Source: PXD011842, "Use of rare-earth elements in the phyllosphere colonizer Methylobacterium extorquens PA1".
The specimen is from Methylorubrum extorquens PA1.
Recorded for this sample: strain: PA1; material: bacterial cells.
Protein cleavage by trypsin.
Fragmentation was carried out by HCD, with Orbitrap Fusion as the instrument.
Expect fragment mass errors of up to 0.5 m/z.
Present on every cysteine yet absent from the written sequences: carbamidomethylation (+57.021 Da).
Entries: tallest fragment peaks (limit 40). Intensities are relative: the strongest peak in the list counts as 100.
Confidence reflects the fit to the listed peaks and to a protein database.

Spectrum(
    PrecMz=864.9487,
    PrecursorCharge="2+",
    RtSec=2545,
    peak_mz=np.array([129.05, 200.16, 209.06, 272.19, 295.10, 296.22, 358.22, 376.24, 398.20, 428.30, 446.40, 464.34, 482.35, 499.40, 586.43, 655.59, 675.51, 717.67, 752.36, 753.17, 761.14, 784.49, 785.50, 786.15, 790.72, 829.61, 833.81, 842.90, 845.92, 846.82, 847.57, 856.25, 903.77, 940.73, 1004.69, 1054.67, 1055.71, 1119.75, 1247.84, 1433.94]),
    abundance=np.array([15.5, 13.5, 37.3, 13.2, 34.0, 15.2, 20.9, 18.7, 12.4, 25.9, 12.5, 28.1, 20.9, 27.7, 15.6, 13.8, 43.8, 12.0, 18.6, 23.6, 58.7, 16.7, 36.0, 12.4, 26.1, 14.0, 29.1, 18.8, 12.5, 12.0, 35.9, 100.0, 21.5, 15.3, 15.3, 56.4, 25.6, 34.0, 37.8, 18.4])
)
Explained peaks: 856.25 (precursor-H2O++) | 761.14 (y14++) | 1247.84 (y11) | 209.06 (b2) | 1119.75 (y10) | 464.34 (b5-H2O) | 790.72 (y7) | 903.77 (y8) | 482.35 (b5) | 1433.94 (y13) | 1004.69 (y9) | 829.61 (y15++) | 717.67 (y13++)
Assignment: AHSSVKDTIETLTNGR 0.99
Modified residues: none
Theoretical neutral mass: 1727.8802 Da
Precursor error: +1.5 ppm
Neutral mass: 1727.883 Da
Residues the ladder does not order: S4-V5, E10-R16